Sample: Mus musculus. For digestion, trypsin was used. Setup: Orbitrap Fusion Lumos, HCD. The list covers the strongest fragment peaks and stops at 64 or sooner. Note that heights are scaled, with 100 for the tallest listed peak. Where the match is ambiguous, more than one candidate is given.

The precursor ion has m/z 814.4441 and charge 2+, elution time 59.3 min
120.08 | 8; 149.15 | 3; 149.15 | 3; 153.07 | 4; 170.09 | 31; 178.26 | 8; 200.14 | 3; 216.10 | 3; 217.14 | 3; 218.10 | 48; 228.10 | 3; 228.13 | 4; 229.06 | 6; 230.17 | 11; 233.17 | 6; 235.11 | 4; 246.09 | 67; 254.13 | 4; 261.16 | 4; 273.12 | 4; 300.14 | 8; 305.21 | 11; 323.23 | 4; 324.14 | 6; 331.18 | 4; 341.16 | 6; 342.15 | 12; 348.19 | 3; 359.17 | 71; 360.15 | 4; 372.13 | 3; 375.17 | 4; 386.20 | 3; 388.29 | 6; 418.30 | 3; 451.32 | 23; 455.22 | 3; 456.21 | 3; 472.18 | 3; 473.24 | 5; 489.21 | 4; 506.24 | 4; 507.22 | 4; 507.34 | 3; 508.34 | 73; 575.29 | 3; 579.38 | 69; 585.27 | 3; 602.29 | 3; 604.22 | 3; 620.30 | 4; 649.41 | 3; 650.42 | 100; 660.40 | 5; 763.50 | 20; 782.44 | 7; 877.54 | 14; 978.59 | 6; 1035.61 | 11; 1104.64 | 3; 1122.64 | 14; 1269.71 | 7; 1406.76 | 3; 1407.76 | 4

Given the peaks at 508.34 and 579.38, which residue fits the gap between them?
The two peaks differ by 71.04; this matches alanine (A), residue mass 71.04.

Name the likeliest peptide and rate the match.
#1 NMLFSGTNIAAGK[+304.2071] (prob. 99%)

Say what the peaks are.
y1 451.32, y2 508.34, y3 579.38, y4 650.42, y5 763.50, y6 877.54, y7 978.59, y8 1035.61, y9 1122.64, y10 1269.71, b2 246.09, b3 359.17, b4 506.24, y9-18 1104.64, b2-17 229.06, b3-18 341.16, b3-17 342.15, b4-17 489.21, a2 218.10, a3 331.18, int(NI-28) 200.14, int(TN) 216.10, int(NI) 228.13, int(LF-28) 233.17, int(FS) 235.11, int(LF) 261.16, int(GTN) 273.12, int(LFS) 348.19, int(SGTN) 360.15, int(GTNI) 386.20, imm. F 120.08, intact tag 305.21

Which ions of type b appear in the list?
b2, b3 and b4.

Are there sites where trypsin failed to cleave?
No missed sites.

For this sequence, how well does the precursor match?
Against the calculated m/z of 814.4435, the error is +0.8 ppm.

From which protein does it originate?
Sarcoplasmic/endoplasmic reticulum calcium ATPase 1 (Atp2a1, Q8R429), residues 206 to 218 (shared; other genes: 1).